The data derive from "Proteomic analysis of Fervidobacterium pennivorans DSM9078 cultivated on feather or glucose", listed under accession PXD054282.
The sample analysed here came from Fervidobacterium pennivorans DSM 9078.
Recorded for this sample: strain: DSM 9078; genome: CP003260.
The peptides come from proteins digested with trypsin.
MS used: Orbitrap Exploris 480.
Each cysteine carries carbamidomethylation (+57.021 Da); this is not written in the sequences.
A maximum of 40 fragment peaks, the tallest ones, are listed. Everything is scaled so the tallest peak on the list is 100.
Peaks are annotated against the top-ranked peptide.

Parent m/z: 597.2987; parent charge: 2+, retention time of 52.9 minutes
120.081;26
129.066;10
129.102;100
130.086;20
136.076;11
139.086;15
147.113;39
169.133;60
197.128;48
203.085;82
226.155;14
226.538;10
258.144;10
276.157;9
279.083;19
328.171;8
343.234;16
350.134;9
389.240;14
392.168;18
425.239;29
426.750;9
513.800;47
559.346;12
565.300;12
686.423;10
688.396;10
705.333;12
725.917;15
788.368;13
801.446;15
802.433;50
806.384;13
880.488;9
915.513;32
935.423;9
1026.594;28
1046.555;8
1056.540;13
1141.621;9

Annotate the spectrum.
y1-18 = 129.102, y7 = 802.433, y1 = 147.113, y8 = 915.513, y1-17 = 130.086, b2 = 279.083, b3 = 392.168, y3 = 389.240, y5 = 559.346, parent-64^2+ = 565.300, y2-18 = 258.144, y6 = 688.396, y2 = 276.157, b3-64 = 328.171, y9 = 1046.555

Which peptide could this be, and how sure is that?
M(+15.99)MINEGLLEK (95%)

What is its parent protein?
Spermidine/putrescine-binding periplasmic protein (Ferpe_1698, H9UE12), residues 88 to 97.

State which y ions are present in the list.
y1, y2, y3, y5, y6, y7, y8 and y9.

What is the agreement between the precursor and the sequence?
theoretical_mz=597.2989; error=-0.3 ppm.

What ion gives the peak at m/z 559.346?
You are looking at y5 at m/z 559.346, which corresponds to the last 5 residues (GLLEK), charge 1+.